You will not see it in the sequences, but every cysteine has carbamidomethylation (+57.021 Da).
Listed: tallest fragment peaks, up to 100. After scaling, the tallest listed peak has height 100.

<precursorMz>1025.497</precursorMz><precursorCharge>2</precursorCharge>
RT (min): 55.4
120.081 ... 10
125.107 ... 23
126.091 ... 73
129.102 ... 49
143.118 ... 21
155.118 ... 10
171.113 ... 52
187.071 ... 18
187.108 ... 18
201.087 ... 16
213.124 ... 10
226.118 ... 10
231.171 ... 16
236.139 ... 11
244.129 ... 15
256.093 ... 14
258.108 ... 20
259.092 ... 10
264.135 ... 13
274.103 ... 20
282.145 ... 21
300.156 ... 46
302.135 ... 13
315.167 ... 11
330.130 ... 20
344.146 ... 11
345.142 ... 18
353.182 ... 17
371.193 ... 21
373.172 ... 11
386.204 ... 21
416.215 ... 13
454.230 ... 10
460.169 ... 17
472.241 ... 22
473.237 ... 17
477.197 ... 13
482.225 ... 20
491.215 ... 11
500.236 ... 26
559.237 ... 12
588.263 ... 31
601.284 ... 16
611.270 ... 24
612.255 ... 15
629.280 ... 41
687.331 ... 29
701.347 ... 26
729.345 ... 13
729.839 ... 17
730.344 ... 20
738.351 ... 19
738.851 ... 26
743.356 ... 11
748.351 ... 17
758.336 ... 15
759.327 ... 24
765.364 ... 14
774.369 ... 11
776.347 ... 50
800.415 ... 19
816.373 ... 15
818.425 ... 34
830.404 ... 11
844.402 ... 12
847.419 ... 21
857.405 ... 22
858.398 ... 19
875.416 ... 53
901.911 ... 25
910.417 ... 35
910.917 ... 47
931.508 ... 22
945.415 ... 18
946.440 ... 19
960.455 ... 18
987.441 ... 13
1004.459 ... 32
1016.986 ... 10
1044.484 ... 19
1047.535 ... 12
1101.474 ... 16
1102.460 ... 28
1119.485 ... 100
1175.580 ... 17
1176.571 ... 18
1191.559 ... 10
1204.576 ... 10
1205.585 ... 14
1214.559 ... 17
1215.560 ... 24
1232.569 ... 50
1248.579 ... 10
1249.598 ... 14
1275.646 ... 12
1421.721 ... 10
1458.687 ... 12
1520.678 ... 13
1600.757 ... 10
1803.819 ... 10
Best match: [Acetyl]-KEAEEFVEDIKDAASDVL [high]
Molecular formula: C89H140N20O35
Theoretical neutral mass: 2048.9790 Da
Share of listed intensity explained: 68%
Bonds covered: 12 of 17
From protein: YtxH domain-containing protein (CLI71_02475, A0A0H5B1C9)
Position in protein: 54-71
Taxon: Prevotella intermedia
Order not shown by the fragments: K11-D12, A13-D16, V17-L18
Identified fragments:
immonium F: 120.081
a1: 143.118
b1: 171.113
internal DA: 187.071
internal EA: 201.087
y2: 231.171
internal KD: 244.129
internal ASD-H2O: 256.093
internal DAA: 258.108
internal EE: 259.092
internal ASD: 274.103
b2-H2O: 282.145
b2: 300.156
internal SDV: 302.135
internal KDA: 315.167
internal EAE: 330.130
internal VED: 344.146
internal DAAS: 345.142
b3-H2O: 353.182
b3: 371.193
internal ASDV: 373.172
internal KDAA: 386.204
a4: 472.241
internal AEEF: 477.197
b4-H2O: 482.225
internal FVED: 491.215
b4: 500.236
a5: 601.284
b5-H2O: 611.270
b5-NH3: 612.255
b5: 629.280
b12-H2O²⁺: 729.345
b12-NH3²⁺: 729.839
b12-NH3²⁺ iso1: 730.344
b12²⁺: 738.351
b12²⁺ iso1: 738.851
a6: 748.351
b6-H2O: 758.336
b6-NH3: 759.327
b6: 776.347
y8-H2O: 800.415
y8: 818.425
a7: 847.419
b7-H2O: 857.405
b7: 875.416
b16-NH3²⁺: 901.911
b16²⁺: 910.417
b16²⁺ iso1: 910.917
y9: 931.508
b8-NH3: 987.441
b8: 1004.459
p-NH3²⁺: 1016.986
b9-H2O: 1101.474
b9-NH3: 1102.460
b9: 1119.485
y11: 1175.580
a10: 1204.576
a10 iso1: 1205.585
b10-H2O: 1214.559
b10-H2O iso1: 1215.560
b10: 1232.569
y13: 1421.721

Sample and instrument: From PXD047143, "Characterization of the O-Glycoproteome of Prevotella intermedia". Biological source: Prevotella intermedia ATCC 25611 = DSM 20706. Conditions of this sample: strain: ATCC 25611. Digestion enzyme: trypsin. The measurements were made on Orbitrap Fusion Lumos.